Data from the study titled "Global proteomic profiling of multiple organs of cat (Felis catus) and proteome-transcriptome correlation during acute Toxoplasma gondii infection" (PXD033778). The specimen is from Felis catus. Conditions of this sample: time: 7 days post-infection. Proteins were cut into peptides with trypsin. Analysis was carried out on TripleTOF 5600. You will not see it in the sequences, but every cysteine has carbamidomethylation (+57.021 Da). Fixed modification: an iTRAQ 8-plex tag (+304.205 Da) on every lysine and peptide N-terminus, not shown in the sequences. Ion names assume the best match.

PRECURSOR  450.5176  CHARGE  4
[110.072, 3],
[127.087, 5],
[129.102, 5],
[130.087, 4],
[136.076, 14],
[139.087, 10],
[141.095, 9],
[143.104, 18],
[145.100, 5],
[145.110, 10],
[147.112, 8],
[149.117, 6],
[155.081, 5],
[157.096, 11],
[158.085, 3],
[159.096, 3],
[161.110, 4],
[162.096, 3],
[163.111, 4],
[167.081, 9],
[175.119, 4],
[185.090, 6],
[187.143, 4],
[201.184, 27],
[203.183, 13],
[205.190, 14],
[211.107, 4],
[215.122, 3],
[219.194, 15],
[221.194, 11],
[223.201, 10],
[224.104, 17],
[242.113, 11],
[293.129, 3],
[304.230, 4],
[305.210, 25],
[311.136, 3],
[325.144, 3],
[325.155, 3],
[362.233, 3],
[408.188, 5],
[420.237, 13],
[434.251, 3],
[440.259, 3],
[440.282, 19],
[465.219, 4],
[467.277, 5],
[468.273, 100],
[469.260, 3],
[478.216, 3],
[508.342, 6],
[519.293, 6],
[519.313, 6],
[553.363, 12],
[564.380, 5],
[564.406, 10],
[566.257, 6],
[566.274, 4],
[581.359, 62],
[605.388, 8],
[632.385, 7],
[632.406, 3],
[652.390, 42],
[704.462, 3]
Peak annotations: 468.273 b1 | 581.359 b2 | 652.390 b3 | 305.210 intact tag | 440.282 a1 | 224.104 int PSG-H2O | 136.076 Imm-Y | 553.363 a2 | 242.113 int PSG | 564.406 y2 | 704.462 y4-H2O
Best hit: YLAPSGPSGTLK (high, 90%)
Modifications: only the fixed ones | Calculated mass: 1798.0450 Da | Mass error: -2.1 ppm | Explained intensity: 48% | Backbone bonds with an ion: 4 of 11 | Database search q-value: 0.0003 | Taxon: Felis catus